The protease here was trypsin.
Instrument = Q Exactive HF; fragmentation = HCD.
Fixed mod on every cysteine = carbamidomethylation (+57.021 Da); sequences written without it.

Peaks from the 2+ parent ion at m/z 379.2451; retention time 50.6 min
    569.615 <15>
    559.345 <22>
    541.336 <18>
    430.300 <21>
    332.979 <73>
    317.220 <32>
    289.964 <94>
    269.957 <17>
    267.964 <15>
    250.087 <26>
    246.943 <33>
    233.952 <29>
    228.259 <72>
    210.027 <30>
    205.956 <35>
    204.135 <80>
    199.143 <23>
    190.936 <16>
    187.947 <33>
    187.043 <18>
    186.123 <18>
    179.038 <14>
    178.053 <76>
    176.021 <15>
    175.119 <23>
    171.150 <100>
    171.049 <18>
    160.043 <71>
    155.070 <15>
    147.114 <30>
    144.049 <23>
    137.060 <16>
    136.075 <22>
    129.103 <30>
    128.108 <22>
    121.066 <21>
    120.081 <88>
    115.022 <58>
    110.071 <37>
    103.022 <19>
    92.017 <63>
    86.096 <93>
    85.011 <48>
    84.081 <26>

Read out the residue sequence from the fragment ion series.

Charge 2+ and m/z 379.2451 put the neutral mass of the precursor at 756.476 Da.

With water plus a proton (19.018) as the starting point, the y ladder from the C-terminus reads:
y1 147.114: +128.096 = K
y2 204.135: +57.021 = G
y3 317.220: +113.085 = L/I
y4 430.300: +113.080 = L/I
y5 559.345: +129.045 = E
From the last y ion to the whole peptide (MH+): 198.14 = perhaps V + V

These steps get as far as <gap 198.14>ELLGK, leaving the gaps open. L = Leu or Ile.

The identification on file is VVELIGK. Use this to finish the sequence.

The gap of 198.14 is VV, calculated 198.137.
The whole peptide comes to 756.475 Da, against 756.476 measured.

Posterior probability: 0.98
Explained peaks:
171.150  a2
86.096  imm L/I
204.135  y2
317.220  y3
147.114  y1
129.103  y1-H2O
84.081  imm K-NH3
199.143  b2
559.345  y5
430.300  y4
186.123  y2-H2O
541.336  y5-H2O